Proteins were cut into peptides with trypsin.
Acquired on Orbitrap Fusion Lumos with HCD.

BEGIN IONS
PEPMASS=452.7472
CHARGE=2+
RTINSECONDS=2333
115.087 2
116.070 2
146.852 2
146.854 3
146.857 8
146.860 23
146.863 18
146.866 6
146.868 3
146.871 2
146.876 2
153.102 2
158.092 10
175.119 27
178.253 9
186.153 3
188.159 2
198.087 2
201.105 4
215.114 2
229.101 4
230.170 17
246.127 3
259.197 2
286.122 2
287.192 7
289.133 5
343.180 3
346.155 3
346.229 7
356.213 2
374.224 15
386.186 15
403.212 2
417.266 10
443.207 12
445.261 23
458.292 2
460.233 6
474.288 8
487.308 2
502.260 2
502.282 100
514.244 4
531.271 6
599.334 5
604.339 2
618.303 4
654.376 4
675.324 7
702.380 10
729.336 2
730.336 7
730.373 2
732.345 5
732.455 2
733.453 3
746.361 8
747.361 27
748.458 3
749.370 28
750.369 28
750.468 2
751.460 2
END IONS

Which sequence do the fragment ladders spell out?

Precursor record: m/z 452.7472 | charge 2+ | neutral mass 903.480 Da.

y series, read from the C-terminus, beginning at water plus a proton (19.018):
y1 175.119: +156.101 = R
y3 403.212: +228.093 = a mass that would fit D + L/I, or E + V, or M + P, or N + N
y4 460.233: +57.021 = G
y5 531.271: +71.038 = A
y6 618.303: +87.032 = S
Taking the last y ion from MH+ leaves 286.18 = G with the terminal +229.16

b series, reading in from the N-terminus, initial value a proton (1.007):
b1 287.192: +286.185 = G with the terminal +229.16
b2 374.224: +87.032 = S
b3 445.261: +71.037 = A
b4 502.282: +57.021 = G
b5 599.334: +97.052 = P
b6 730.373: +131.039 = M
The last b ion falls 156.10 short of MH+ minus water, which corresponds to R

It matches (+229.16)-GSAGPMR, which is 903.480 Da by calculation.

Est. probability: 99%
Matched peaks: 175.119 (y1 +R), 403.212 (y3 +PM), 460.233 (y4 +G), 531.271 (y5 +A), 618.303 (y6 +S), 287.192 (b1 +(+229.16)-G), 374.224 (b2 +S), 445.261 (b3 +A), 502.282 (b4 +G), 599.334 (b5 +P), 730.373 (b6 +M), 158.092 (y1-NH3), 289.133 (y2-NH3), 386.186 (y3-NH3), 443.207 (y4-NH3), 514.244 (y5-NH3), 356.213 (b2-H2O), 259.197 (a1), 346.229 (a2), 417.266 (a3), 474.288 (a4), 702.380 (a6), 201.105 (internal PM-CO), 229.101 (internal PM), 286.122 (internal GPM), 230.170 (tag ion)